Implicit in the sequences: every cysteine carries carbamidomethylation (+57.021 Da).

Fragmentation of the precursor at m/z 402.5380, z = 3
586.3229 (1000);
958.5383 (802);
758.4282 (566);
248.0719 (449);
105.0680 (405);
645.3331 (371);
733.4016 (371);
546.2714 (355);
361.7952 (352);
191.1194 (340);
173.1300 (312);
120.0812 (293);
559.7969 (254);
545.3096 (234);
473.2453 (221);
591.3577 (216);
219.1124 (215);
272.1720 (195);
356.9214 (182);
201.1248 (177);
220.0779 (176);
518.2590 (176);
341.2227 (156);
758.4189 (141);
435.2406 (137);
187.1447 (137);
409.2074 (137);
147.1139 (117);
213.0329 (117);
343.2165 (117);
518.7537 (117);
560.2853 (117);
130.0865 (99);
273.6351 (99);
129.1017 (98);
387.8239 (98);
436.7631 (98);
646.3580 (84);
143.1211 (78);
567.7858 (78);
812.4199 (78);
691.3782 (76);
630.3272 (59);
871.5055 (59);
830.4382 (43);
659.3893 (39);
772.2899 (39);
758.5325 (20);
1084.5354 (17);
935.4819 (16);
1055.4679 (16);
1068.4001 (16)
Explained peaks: y1 147.1139 | y3 409.2074 | y4 546.2714 | y4(2+) 273.6351 | y5 645.3331 | y6 758.4189 | y7 871.5055 | y8 958.5383 | y9(2+) 559.7969 | b2 248.0719 | y1-H2O 129.1017 | y1-NH3 130.0865 | a2 220.0779 | imm. F 120.0812
Putative peptide: SCSLLVHFDK (very high, 99%)
Chemical formula: C53H84N14O16S | Matched intensity: 34% | Bond coverage: 8 of 9 | Stretches of unproven order: F8-D9

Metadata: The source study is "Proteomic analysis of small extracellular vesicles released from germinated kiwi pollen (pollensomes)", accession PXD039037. The sample comes from Actinidia chinensis. The sample: material: extracellular vesicles from pollen; treatment: germinated pollen; medium: germination medium (10% sucrose, boric acid, calcium nitrate). Digestion protease: trypsin. Mass spectrometer: TripleTOF 6600.